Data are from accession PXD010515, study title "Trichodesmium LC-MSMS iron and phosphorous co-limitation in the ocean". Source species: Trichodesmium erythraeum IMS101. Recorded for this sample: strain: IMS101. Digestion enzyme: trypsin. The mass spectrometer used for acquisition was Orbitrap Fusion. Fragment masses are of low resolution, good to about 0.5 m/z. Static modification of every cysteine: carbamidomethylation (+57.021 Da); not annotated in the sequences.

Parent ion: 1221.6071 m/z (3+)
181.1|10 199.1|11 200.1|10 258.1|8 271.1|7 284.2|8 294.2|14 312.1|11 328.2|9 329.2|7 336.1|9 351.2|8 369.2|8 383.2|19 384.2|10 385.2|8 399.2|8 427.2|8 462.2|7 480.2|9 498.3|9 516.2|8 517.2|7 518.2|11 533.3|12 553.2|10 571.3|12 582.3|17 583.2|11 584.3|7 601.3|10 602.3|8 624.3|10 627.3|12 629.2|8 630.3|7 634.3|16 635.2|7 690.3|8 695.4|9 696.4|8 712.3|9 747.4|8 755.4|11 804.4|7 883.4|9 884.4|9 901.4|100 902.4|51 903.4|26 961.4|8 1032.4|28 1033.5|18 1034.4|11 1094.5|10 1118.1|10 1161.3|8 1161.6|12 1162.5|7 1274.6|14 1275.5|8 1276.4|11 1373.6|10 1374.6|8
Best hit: GMFPTIAAQIVDNAPYEKVEDVLEMPGLTEEQK, very likely
Mods: none
Chemical formula: C162H256N38O54S2
Backbone bonds with an ion: 10 of 32
Residues the ladder does not order: G1-F3, P4-D21, E30-K33
Annotation: y2-17 = 258.1, b3 = 336.1, y4 = 533.3, b6-18 = 629.2, y5 = 634.3, y5 isotope = 635.2, a7 = 690.3, y6 = 747.4, y7 = 804.4, y8-18 = 883.4, y8 = 901.4, y8 isotope = 902.4, y9 = 1032.4, y9 isotope = 1033.5, y10 = 1161.6, y10 isotope = 1162.5, y11 = 1274.6, y11 isotope = 1275.5, y12 = 1373.6, y12 isotope = 1374.6